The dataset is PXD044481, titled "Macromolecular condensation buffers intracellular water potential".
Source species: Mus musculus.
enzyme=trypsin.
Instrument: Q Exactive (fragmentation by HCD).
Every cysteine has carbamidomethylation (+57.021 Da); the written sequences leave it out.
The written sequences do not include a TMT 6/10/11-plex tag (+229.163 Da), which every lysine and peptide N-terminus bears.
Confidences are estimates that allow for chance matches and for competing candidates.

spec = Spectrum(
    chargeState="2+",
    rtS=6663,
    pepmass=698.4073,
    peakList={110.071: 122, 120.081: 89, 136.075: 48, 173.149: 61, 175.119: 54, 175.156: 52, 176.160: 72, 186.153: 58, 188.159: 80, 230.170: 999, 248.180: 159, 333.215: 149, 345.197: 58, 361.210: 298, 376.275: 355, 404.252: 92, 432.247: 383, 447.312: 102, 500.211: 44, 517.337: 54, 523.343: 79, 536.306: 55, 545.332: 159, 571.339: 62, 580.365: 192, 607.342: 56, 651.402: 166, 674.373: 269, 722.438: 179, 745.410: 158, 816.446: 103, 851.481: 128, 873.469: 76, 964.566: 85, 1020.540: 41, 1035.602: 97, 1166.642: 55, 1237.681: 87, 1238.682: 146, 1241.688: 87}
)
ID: MAIEAAGFK
Assignment confidence: secure, 99%
Mods: only the fixed ones
Formula: C58[13C]8H108N12[15N]2O16S
Precursor mass error: +0.2 ppm
Explained intensity: 74%
Bonds covered: 8 of 8
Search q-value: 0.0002
Source protein: Calpain-1 catalytic subunit (Capn1, O35350)
Location: 641-649
Protein's organism: Mus musculus
Measured neutral mass: 1394.800 Da
Order taken from the database: none
Peak annotations:
120.081	F immonium
230.170	whole tag
333.215	a1
361.210	b1
376.275	y1
404.252	a2
432.247	b2
517.337	a3
523.343	y2
545.332	b3
580.365	y3
651.402	y4
674.373	b4
722.438	y5
745.410	b5
816.446	b6
851.481	y6
873.469	b7
964.566	y7
1020.540	b8
1035.602	y8